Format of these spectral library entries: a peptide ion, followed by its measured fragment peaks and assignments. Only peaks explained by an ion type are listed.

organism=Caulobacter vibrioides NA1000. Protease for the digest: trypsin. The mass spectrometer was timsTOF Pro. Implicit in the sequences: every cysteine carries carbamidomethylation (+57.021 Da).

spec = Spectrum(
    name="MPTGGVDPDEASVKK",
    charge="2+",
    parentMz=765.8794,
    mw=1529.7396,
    peak_list=[
    (330.149,5,"b3"),
    (369.159,1,"b4-H2O"),
    (444.193,2,"b5"),
    (461.313,2,"y4"),
    (515.266,1,"a6"),
    (532.339,1,"y5"),
    (543.265,2,"b6"),
    (658.287,18,"b7"),
    (661.380,1,"y6"),
    (756.875,1,"precursor-H2O(2+)"),
    (757.375,3,"precursor-NH3(2+)"),
    (855.457,2,"y8-H2O"),
    (873.466,17,"y8"),
    (1144.566,1,"y11"),
    (1201.615,2,"y12"),
    (1256.540,1,"b13"),
    (1399.702,7,"y14"),
    (1530.746,100,"precursor")
]
)
How sure: 99%

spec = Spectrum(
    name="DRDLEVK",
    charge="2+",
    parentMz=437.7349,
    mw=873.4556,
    peak_list=[
    (255.111,1,"b2-NH3"),
    (272.134,2,"b2"),
    (357.212,1,"y3-H2O"),
    (370.135,8,"b3-NH3"),
    (380.220,1,"y6(2+)"),
    (387.161,17,"b3"),
    (472.251,9,"a4"),
    (488.309,2,"y4"),
    (500.245,22,"b4"),
    (514.262,3,"int. RDLE"),
    (601.293,28,"a5"),
    (603.338,1,"y5"),
    (629.288,100,"b5"),
    (700.362,13,"a6"),
    (710.350,1,"b6-H2O"),
    (728.353,11,"b6"),
    (874.465,22,"precursor")
]
)
How sure: 99%

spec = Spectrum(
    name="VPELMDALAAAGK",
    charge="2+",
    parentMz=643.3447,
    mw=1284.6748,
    peak_list=[
    (204.134,1,"y2"),
    (227.103,3,"int. PE"),
    (275.169,3,"y3"),
    (318.110,1,"int. MDA"),
    (326.171,8,"b3"),
    (340.186,10,"int. PEL"),
    (346.208,4,"y4"),
    (411.260,3,"a4"),
    (417.246,7,"y5"),
    (439.254,4,"b4"),
    (471.227,3,"int. PELM"),
    (530.329,4,"y6"),
    (570.295,3,"b5"),
    (584.804,3,"y12-H2O(2+)"),
    (586.251,5,"int. PELMD"),
    (601.366,7,"y7"),
    (657.290,3,"int. PELMDA"),
    (685.324,1,"b6"),
    (716.392,13,"y8"),
    (847.432,15,"y9"),
    (869.443,3,"b8"),
    (940.481,2,"b9"),
    (960.516,11,"y10"),
    (1071.545,1,"y11-H2O"),
    (1089.562,11,"y11"),
    (1186.614,100,"y12"),
    (1285.682,54,"precursor")
]
)
How sure: 99%

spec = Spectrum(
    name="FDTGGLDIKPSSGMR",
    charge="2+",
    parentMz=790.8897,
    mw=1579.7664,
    peak_list=[
    (573.259,1,"b6-H2O"),
    (591.275,1,"b6"),
    (634.297,15,"y6"),
    (706.302,3,"b7"),
    (762.390,7,"y7"),
    (781.889,2,"precursor-H2O(2+)"),
    (819.385,2,"b8"),
    (875.475,6,"y8"),
    (990.500,2,"y9"),
    (1160.603,1,"y11"),
    (1217.616,3,"y12"),
    (1301.656,2,"y13-NH3"),
    (1318.681,14,"y13"),
    (1433.703,2,"y14"),
    (1580.770,100,"precursor")
]
)
How sure: 99%

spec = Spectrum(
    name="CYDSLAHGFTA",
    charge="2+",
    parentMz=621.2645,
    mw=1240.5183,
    peak_list=[
    (296.105,100,"a2"),
    (324.098,22,"b2"),
    (413.195,6,"int. AHGF"),
    (439.126,34,"b3"),
    (452.682,17,"b8(2+)"),
    (498.164,8,"a4"),
    (508.149,6,"b4-H2O"),
    (514.237,10,"y5-H2O"),
    (526.163,9,"b4"),
    (532.250,33,"y5"),
    (603.285,40,"y6"),
    (692.264,10,"b6-H2O"),
    (698.357,8,"y7-H2O"),
    (710.282,6,"b6"),
    (716.371,15,"y7"),
    (785.389,10,"y8-H2O"),
    (803.403,25,"y8"),
    (847.339,11,"b7"),
    (886.340,14,"b8-H2O"),
    (900.415,18,"y9-H2O"),
    (904.364,10,"b8"),
    (918.432,80,"y9"),
    (1051.427,46,"b9"),
    (1081.498,22,"y10"),
    (1134.469,42,"b10-H2O"),
    (1241.529,28,"precursor")
]
)
How sure: 99%